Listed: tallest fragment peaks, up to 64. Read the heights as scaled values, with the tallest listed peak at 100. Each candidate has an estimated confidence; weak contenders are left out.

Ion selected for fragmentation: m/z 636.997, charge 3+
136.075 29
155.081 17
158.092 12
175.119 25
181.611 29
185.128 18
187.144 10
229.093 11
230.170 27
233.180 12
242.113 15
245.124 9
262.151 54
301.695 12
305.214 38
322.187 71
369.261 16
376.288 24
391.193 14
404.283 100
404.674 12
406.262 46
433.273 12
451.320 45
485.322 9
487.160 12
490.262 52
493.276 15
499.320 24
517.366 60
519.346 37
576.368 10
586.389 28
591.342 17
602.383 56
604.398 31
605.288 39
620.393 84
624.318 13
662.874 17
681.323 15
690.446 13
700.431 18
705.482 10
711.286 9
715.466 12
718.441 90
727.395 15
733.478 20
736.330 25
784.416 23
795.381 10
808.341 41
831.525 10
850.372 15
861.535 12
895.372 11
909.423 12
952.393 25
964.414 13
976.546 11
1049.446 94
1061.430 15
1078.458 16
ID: [TMTpro]-VLSNLNNNMDVESR - almost certain
Monoisotopic mass: 1907.9696 Da | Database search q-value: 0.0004 | Protein match: Protein transport protein Sec16A (SEC16A, O15027) | Protein positions: 1708-1721 | Species: Homo sapiens | Cleavage: one end was not made by the enzyme
Peak labels: 404.28 b1, 718.44 b4, 517.37 b2, 262.15 y2, 490.26 y4, 605.29 y5, 305.21 tag ion, 604.40 b3, 586.39 b3-H2O, 736.33 y6, 175.12 y1, 376.29 a1, 700.43 b4-H2O, 1078.46 y9, 1061.43 y9-NH3, 850.37 y7, 391.19 y3, 964.41 y8, 690.45 a4, 158.09 y1-NH3, 831.53 b5, 245.12 y2-NH3

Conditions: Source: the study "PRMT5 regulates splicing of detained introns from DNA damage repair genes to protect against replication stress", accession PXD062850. The sample was prepared from Homo sapiens. Conditions of this sample: material: Merkel cell carcinoma cells. Protease for the digest: trypsin. Instrument used: Orbitrap Eclipse. Fragmentation used: HCD.